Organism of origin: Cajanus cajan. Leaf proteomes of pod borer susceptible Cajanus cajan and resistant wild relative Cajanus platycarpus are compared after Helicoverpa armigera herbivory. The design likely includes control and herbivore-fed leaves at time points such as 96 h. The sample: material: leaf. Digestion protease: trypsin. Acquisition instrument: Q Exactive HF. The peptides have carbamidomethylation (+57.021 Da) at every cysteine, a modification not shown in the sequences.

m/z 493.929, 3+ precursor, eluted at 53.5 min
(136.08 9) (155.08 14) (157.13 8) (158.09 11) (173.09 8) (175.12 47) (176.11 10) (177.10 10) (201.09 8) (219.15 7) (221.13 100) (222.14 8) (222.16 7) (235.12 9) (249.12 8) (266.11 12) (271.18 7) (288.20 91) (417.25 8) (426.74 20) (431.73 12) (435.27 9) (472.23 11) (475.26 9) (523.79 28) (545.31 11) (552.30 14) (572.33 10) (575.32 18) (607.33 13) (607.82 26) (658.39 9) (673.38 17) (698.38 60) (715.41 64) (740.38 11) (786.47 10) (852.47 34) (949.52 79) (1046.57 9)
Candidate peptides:
  TFQGPPHGIQVE(+14.02)R (0.85)
Modified residues: methylation on E12
Elemental formula: C66H102N20O19
Monoisotopic mass: 1478.7630 Da
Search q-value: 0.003
Annotation:
ion	m/z
a2	221.13
y8	949.52
y6	715.41
y6-NH3	698.38
y1	175.12
y7	852.47
y9++	523.79
y11-NH3++	607.82
y7++	426.74
int GP	155.08
y10++	552.30
y11-H2O++	607.33
y4	545.31
y1-NH3	158.09
y9	1046.57
y8++	475.26
y5	658.39
int PH	235.12
y3	417.25
b2	249.12